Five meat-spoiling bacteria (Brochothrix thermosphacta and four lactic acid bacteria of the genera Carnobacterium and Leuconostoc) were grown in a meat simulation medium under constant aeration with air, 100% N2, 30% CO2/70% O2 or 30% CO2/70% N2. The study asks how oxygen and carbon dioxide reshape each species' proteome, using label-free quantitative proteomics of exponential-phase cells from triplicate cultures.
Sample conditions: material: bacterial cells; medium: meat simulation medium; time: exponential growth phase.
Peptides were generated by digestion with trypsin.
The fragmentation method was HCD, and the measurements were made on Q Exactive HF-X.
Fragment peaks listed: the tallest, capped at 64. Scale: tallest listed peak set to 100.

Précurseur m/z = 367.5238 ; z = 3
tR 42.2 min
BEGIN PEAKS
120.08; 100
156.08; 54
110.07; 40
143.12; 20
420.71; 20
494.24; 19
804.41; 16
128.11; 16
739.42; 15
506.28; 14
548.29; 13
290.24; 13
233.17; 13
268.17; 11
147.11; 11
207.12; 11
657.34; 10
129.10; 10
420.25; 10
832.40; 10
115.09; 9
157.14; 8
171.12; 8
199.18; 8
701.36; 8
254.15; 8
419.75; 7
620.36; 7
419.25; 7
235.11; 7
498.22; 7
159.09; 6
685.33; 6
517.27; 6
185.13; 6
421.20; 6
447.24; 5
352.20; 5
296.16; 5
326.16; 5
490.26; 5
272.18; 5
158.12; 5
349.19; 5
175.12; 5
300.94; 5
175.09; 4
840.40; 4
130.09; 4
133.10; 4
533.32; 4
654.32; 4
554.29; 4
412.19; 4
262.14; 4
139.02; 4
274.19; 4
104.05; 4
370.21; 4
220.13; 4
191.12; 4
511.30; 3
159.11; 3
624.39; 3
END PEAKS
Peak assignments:
  156.08 y1
  498.22 y4
  654.32 y5
  840.40 y6
  420.71 y6²⁺
  494.24 y7²⁺
  447.24 b3
  412.19 y6-NH3²⁺
  233.17 a2
  419.25 a3
  490.26 int. FWR
  554.29 int. WRPN
  104.05 imm M
  110.07 imm H
  120.08 imm F
  159.09 imm W
Best candidate: IFWRPNMH
ID confidence: 0.98
Precursor mass error: +10.0 ppm
Bonds covered: 5 of 7
Observed mass: 1099.550 Da
Residues the ladder does not order: P5-M7